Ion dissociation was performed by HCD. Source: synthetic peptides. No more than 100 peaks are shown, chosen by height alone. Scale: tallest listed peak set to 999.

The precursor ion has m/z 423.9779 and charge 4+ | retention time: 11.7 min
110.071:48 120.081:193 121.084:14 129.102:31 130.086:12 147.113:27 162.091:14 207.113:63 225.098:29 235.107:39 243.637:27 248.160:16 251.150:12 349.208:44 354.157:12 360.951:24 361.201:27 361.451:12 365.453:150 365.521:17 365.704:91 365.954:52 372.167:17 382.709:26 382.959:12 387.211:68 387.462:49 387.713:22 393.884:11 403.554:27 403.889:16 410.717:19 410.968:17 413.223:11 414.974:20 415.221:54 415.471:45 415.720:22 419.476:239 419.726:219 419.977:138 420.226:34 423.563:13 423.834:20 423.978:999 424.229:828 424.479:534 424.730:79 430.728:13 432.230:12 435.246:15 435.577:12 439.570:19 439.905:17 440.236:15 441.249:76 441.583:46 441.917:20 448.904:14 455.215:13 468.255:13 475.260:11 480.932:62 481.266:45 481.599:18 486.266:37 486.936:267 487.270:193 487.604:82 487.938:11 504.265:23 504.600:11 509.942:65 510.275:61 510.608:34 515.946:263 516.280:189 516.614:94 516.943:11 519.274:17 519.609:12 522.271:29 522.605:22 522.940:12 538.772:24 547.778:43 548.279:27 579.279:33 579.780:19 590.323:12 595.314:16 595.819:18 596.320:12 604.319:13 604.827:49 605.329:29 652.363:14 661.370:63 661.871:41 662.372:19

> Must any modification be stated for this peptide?
Nope.

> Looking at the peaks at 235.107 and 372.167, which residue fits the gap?
That is a gap of 137.060, so it matches histidine (H) (residue mass 137.059).

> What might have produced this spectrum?
- FSHLTRHQSIHTTK	99%

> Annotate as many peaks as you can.
110.071 -> imm H, 120.081 -> imm F, 121.084 -> imm F iso1, 129.102 -> y1-H2O, 130.086 -> y1-NH3, 147.113 -> y1, 207.113 -> a2, 225.098 -> internal SH, 235.107 -> b2, 243.637 -> y4^2+, 248.160 -> y2, 251.150 -> internal HL, 349.208 -> y3, 354.157 -> b3-H2O, 365.453 -> y12^4+, 365.521 -> b9^3+, 365.704 -> y12^4+ iso1, 365.954 -> y12^4+ iso2, 372.167 -> b3, 387.211 -> y13^4+, 387.462 -> y13^4+ iso1, 387.713 -> y13^4+ iso2, 403.554 -> y10^3+, 403.889 -> y10^3+ iso1, 419.476 -> precursor-H2O^4+, 419.726 -> precursor-NH3^4+, 419.977 -> precursor-NH3^4+ iso1, 420.226 -> precursor-NH3^4+ iso2, 423.978 -> precursor^4+, 424.229 -> precursor^4+ iso1, 424.479 -> precursor^4+ iso2, 424.730 -> precursor^4+ iso3, 441.249 -> y11^3+, 441.583 -> y11^3+ iso1, 441.917 -> y11^3+ iso2, 448.904 -> b11^3+, 468.255 -> y4-H2O, 486.266 -> y4, 486.936 -> y12^3+, 487.270 -> y12^3+ iso1, 487.604 -> y12^3+ iso2, 487.938 -> y12^3+ iso3, 504.265 -> b8^2+, 515.946 -> y13^3+, 516.280 -> y13^3+ iso1, 516.614 -> y13^3+ iso2, 538.772 -> b9-H2O^2+, 547.778 -> b9^2+, 548.279 -> b9^2+ iso1, 595.314 -> b10-H2O^2+, 595.819 -> y10-H2O^2+, 596.320 -> y10-H2O^2+ iso1, 604.319 -> b10^2+, 604.827 -> y10^2+, 605.329 -> y10^2+ iso1, 652.363 -> y11-H2O^2+, 661.370 -> y11^2+, 661.871 -> y11^2+ iso1, 662.372 -> y11^2+ iso2